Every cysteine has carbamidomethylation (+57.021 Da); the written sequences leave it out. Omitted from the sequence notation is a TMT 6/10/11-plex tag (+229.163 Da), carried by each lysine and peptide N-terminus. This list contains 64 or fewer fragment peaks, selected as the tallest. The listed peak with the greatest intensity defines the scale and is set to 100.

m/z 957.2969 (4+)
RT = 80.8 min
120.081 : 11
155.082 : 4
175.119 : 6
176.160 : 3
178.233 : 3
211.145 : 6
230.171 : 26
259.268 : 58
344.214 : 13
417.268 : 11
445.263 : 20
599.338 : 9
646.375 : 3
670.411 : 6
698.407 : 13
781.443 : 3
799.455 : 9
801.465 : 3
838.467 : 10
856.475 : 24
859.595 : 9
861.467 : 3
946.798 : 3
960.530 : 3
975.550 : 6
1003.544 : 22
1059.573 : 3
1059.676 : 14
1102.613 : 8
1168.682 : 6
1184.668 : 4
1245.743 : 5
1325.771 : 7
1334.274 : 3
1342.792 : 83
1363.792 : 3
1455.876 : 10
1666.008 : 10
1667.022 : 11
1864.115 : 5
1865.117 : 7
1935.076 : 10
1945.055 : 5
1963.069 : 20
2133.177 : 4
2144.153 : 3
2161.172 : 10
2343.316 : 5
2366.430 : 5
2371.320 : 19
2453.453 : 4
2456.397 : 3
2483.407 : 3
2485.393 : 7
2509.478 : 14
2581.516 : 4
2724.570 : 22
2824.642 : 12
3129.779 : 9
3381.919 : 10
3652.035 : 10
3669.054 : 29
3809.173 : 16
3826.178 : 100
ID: NTPGVTGFVGSAGSGSKPTPLLPGEAETILKR
ID confidence: near certain, 99%
Calculated monoisotopic mass: 3825.1609 Da; Intensity explained: 75%; Bonds covered: 18 of 31; Protein match: Transcription termination/antitermination protein NusG (nusG, Q06795); Taxon: Bacillus subtilis; Measured neutral mass: 3825.158 Da
Explained peaks:
y1 175.119
y5 859.595
y7 1059.676
y9 1245.743
y10 1342.792
y11 1455.876
y13 1666.008
y15 1864.115
y20 2509.478
y22++ 1334.274
y23 2724.570
y30 3381.919
b1 344.214
b2 445.263
b4 599.338
b5 698.407
b6 799.455
b7 856.475
b8 1003.544
b9 1102.613
b17 1963.069
b19 2161.172
b21 2371.320
y10-NH3 1325.771
b6-H2O 781.443
b7-H2O 838.467
b17-H2O 1945.055
b19-NH3 2144.153
a2 417.268
a5 670.411
a8 975.550
a17 1935.076
a19 2133.177
a21 2343.316
prec 3826.178
internal PG 155.082
internal PL 211.145
imm(F) 120.081
intact tag 230.171
y13 isotope 1667.022
y15 isotope 1865.117

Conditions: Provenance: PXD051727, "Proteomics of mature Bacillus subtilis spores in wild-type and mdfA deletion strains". The sample material stems from Bacillus subtilis PY79. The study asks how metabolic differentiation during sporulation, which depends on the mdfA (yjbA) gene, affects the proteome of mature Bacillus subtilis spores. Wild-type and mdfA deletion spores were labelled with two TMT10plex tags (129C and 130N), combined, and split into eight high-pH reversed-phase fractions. Sample details: strain: PY79; material: mature spores; extract: high pH reversed-phase peptide fraction; fraction: 7. The digestion used trypsin. These spectra were measured on Orbitrap Fusion.